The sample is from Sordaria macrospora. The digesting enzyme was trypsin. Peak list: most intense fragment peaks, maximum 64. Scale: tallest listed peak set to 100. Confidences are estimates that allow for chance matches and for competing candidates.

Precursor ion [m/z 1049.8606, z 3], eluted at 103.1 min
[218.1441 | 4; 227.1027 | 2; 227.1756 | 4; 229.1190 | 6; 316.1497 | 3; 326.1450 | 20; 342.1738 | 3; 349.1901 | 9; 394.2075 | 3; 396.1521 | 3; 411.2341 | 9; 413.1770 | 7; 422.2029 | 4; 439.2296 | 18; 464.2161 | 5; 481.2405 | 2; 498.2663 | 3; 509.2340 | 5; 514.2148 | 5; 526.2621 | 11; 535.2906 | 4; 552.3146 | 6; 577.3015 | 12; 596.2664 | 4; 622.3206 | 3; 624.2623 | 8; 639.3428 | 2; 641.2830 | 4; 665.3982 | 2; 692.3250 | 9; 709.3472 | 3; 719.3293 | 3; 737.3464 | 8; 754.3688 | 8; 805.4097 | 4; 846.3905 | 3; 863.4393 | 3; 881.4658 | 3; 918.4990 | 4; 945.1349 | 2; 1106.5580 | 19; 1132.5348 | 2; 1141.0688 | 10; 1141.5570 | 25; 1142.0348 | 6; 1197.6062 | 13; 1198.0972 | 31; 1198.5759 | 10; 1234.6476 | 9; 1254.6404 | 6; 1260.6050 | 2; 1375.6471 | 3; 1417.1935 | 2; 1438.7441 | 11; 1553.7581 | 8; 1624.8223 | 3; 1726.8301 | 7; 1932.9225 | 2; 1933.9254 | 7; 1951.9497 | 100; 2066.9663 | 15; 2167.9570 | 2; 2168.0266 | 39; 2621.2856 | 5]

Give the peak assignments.
y3 +MAK 349.1901
y4 +D 464.2161
y5 +L 577.3015
y6 +D 692.3250
y7 +I 805.4097
y8 +L 918.4990
y10 +GM 1106.5580
y11 +K 1234.6476
y13 +GF 1438.7441
y14 +D 1553.7581
y15 +A 1624.8223
y16^2 +T 863.4393
y18 +PE 1951.9497
y19 +D 2066.9663
y20 +T 2168.0266
y21^2 +I 1141.0688
y22^2 +I 1197.6062
y24 +NI 2621.2856
b2 +DI 229.1190
b3 +S 316.1497
b6 +PNN 641.2830
b7 +I 754.3688
y7-H2O^2 394.2075
y18-H2O 1933.9254
y21-NH3^2 1132.5348
b5-H2O 509.2340
b6-NH3 624.2623
b7-NH3 737.3464
internal-PE 227.1027
internal-II 227.1756
internal-PNN 326.1450
internal-SPNN 413.1770
internal-PNNI 439.2296
internal-PETAD 514.2148
internal-PNNII 552.3146
internal-PNNIII 665.3982

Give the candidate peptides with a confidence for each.
DISPNNIIITDPETADGFKGMLIDLDMAK 99%

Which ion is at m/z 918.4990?
mz=918.4990; ion=y8; description=the last 8 residues (LIDLDMAK), charge 1+